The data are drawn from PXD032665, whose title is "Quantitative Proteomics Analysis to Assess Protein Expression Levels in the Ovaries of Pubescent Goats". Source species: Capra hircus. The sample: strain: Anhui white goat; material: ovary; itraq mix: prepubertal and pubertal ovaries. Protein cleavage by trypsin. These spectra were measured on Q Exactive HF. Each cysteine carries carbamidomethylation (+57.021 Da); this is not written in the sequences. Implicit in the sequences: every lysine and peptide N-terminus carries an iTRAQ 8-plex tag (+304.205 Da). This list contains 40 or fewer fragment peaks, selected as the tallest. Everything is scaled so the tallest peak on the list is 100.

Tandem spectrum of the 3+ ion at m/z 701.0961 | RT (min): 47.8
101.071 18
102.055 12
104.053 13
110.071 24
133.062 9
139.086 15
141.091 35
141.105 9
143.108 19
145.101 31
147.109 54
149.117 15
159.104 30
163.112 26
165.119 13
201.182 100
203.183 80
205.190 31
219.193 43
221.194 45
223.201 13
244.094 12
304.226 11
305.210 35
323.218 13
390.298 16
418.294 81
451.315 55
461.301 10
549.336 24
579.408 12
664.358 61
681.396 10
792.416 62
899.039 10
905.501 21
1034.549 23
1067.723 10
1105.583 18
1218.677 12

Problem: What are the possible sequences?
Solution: {"LMDQLEALKK": 0.99}

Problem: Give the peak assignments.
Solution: 451.315 [y(1) +K]; 1067.723 [y(4) +ALK]; 418.294 [b(1) +L]; 549.336 [b(2) +M]; 664.358 [b(3) +D]; 792.416 [b(4) +Q]; 905.501 [b(5) +L]; 1034.549 [b(6) +E]; 1105.583 [b(7) +A]; 1218.677 [b(8) +L]; 390.298 [a(1)]; 101.071 [Q immonium]; 102.055 [E immonium]; 104.053 [M immonium]; 305.210 [whole tag]

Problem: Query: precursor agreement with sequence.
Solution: Taking 701.0988 as the calculated m/z, the error equals -3.8 ppm.

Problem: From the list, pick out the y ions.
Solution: y1 and y4.

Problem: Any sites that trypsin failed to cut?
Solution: 1 (after K9).

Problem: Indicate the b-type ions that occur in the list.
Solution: b1, b2, b3, b4, b5, b6, b7 and b8.